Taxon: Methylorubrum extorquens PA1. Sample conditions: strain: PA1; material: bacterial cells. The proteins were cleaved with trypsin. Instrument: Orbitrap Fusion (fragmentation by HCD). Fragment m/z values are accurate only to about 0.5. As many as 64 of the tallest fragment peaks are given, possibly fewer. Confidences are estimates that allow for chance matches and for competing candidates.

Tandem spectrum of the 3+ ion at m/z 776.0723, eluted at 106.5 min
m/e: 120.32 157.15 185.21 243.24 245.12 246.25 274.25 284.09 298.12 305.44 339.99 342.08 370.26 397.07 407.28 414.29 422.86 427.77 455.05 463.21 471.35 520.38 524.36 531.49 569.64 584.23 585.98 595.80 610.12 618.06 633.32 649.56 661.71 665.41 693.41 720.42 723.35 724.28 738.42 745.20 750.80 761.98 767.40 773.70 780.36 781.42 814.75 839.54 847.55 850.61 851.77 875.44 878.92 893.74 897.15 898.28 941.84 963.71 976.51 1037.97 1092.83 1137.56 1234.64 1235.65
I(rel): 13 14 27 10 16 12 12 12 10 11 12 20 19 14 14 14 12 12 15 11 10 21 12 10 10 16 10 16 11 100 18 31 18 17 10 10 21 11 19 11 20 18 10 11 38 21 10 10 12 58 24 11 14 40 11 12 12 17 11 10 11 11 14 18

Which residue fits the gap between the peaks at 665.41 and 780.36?
They sit 114.95 apart, and that matches aspartate (D) (residue mass 115.03).

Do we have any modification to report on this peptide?
Yes. Mods: carbamidomethylation on C4.

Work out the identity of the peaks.
665.41 → y5
780.36 → y6 +D
1137.56 → y9 +DEI
1234.64 → y10 +P
618.06 → y10²⁺
893.74 → y15²⁺
185.21 → b2 +IA
850.61 → b8
963.71 → b9 +I
1092.83 → b10 +E
157.15 → y1-H2O or a2
781.42 → y6 isotope
851.77 → b8 isotope

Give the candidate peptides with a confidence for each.
IAVC[Carbamidomethyl]PPLVIEPDEIDTLFER 0.99